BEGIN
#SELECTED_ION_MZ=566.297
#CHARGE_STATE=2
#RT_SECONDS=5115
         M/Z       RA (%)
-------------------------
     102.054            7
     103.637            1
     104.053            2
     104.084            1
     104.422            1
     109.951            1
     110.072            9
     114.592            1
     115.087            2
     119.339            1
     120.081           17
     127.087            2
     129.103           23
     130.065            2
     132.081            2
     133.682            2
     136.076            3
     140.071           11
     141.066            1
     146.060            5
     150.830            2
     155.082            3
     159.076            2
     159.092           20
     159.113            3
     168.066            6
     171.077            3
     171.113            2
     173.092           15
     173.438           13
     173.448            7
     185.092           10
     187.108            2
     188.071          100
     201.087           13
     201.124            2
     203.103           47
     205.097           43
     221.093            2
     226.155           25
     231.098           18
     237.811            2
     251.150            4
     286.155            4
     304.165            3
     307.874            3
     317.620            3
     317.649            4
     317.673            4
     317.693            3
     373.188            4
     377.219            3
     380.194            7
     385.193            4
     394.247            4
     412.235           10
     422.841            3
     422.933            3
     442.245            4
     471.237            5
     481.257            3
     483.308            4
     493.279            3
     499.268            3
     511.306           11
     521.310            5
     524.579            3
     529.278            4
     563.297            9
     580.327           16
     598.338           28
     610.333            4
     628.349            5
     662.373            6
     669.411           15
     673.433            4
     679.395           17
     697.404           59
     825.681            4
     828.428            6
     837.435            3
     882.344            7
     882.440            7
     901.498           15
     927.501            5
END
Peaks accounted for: 102.054 (imm(E)) | 159.092 (imm(W)) | 203.103 (a2) | 205.097 (y1) | 231.098 (b2) | 286.155 (y2-H2O) | 304.165 (y2) | 373.188 (y3-H2O) | 412.235 (PKW internal) | 442.245 (y7-H2O++) | 511.306 (PKWV internal) | 598.338 (PKWVS internal) | 697.404 (PKWVSV internal) | 828.428 (b7) | 901.498 (y7) | 927.501 (b8)
Proposed peptide: TEPKWVSVW
Estimated probability: 90%
Molecular formula: C55H78N12O14 | Calculated mass: 1130.5760 Da | Explained intensity: 38% | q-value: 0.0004 | Organism: Homo sapiens | Precursor neutral mass: 1130.579 Da

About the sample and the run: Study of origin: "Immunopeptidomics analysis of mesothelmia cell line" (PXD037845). Taxon: Homo sapiens. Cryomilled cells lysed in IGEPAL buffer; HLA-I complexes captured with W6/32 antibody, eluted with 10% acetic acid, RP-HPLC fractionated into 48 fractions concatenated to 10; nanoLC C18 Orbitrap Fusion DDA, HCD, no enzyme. There was no protease digestion in this experiment. The measurements were made on Orbitrap Fusion.